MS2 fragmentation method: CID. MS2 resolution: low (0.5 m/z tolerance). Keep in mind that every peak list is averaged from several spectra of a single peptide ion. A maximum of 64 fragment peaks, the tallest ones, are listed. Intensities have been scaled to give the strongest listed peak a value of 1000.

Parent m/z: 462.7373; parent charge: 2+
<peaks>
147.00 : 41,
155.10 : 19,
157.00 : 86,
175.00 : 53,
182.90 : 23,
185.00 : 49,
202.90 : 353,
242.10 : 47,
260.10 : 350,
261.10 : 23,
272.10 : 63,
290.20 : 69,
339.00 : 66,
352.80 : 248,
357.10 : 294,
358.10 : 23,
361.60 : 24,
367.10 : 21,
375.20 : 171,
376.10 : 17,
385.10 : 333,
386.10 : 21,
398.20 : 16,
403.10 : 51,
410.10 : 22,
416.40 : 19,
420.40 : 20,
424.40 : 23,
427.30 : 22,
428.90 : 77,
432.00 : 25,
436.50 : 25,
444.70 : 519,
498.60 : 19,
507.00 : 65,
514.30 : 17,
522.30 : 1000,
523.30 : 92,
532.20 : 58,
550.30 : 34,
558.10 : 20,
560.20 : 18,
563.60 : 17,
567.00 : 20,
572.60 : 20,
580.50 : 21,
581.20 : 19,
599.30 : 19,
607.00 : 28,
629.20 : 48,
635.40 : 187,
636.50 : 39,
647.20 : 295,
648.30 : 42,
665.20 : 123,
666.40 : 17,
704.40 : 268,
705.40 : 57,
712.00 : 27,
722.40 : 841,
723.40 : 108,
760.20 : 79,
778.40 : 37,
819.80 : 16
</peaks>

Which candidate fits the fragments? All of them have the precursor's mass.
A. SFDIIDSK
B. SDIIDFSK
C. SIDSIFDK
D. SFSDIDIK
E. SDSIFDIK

E: SDSIFDIK.

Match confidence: very strong, 99%
Annotated peaks: 522.30: y4; 722.40: y6; 202.90: b2; 260.10: y2; 385.10: b4-18; 647.20: b6-18; 357.10: y3-18; 704.40: y6-18; 352.80: y6-18^2; 635.40: y5; 375.20: y3; 665.20: b6; 723.40: y6 isotope; 523.30: y4 isotope; 290.20: b3; 272.10: b3-18; 532.20: b5-18; 175.00: a2; 403.10: b4; 185.00: b2-18; 242.10: y2-18; 648.30: b6-18 isotope; 147.00: y1; 636.50: y5 isotope; 778.40: b7; 550.30: b5; 386.10: b4-18 isotope; 376.10: y3 isotope